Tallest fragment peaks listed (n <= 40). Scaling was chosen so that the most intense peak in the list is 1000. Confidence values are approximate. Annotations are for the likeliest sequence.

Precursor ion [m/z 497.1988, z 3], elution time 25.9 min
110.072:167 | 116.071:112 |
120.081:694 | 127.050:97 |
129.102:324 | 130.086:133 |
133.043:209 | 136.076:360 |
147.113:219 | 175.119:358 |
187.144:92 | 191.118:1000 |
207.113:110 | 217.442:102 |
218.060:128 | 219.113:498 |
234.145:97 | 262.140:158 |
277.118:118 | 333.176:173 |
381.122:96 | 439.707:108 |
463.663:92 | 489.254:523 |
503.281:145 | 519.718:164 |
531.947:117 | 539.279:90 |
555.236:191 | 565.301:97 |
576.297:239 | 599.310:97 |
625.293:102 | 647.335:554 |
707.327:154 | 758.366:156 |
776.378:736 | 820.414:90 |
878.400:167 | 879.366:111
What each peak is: y1 +K (147.113); y2 +S (234.145); y5 +ASF (539.279); y8 +SDH (878.400); y8++ (439.707); y9++ +C[Carbamidomethyl] (519.718); y10++ +A (555.236); b2 +C[Carbamidomethyl]G (218.060); b3 +Y (381.122); y1-H2O (129.102); y1-NH3 (130.086); a1 (133.043); immonium H (110.072); immonium F (120.081); immonium Y (136.076)
Plausible peptides: {"C[Carbamidomethyl]GYAC[Carbamidomethyl]SDHASFSK": "very high"}
PTMs: carbamidomethylation on C1 and carbamidomethylation on C5; Elemental formula: C61H88N18O22S2; Precursor error: -1.1 ppm; Explained intensity: 34%; Bond coverage: 7 of 12; Protein: Peptide hydrolase (A0A0F7SIQ9); Location: 345-357; Species: Phaffia rhodozyma; Residues the ladder does not order: C1-G2, S6-H8, A9-F11
Another precursor seems to contribute: AFEASGVADK (2+, m/z 497.75): b2 (219.113); y2 (262.140); y3 (333.176); y6 (576.297); y7 (647.335); y8 (776.378)

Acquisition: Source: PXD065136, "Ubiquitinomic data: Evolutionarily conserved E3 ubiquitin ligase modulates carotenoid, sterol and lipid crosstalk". Organism(s): Phaffia rhodozyma. Sample conditions: strain: CBS 6938; material: cells; time: 12 h culture; extract: K-ε-GG ubiquitin remnant peptide enrichment. The digesting enzyme was trypsin. The peptide ions were fragmented by HCD; the mass spectrometer was Q Exactive HF-X.